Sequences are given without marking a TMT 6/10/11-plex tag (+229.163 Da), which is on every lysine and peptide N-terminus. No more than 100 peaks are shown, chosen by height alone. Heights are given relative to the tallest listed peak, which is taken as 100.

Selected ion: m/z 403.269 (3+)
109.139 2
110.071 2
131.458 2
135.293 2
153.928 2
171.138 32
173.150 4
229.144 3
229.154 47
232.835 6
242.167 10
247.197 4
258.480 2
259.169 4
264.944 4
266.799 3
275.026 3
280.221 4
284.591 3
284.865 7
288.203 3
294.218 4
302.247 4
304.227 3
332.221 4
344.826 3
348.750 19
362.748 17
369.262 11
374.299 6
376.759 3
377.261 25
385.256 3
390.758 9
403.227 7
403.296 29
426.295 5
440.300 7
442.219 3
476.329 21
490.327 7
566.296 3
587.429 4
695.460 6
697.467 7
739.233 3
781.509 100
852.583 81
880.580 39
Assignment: KHGVVPL
Chance of being right: 90%
PTMs: only the fixed ones | Intensity explained: 52% | Cleavage: one end was not made by the enzyme | Order not fixed by the main ion series: P6-L7
Fragment matches: 229.154 -> y2 | 587.429 -> b1 | 294.218 -> b1++ | 362.748 -> b2++ | 781.509 -> b3 | 880.580 -> b4 | 490.327 -> b5++ | 852.583 -> a4 | 110.071 -> imm. H

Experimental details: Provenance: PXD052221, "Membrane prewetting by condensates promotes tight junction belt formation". The sample derives from Canis lupus familiaris. Recorded for this sample: strain: MDCK-II. Proteins were digested with trypsin. Note that the instrument was Orbitrap Fusion Lumos.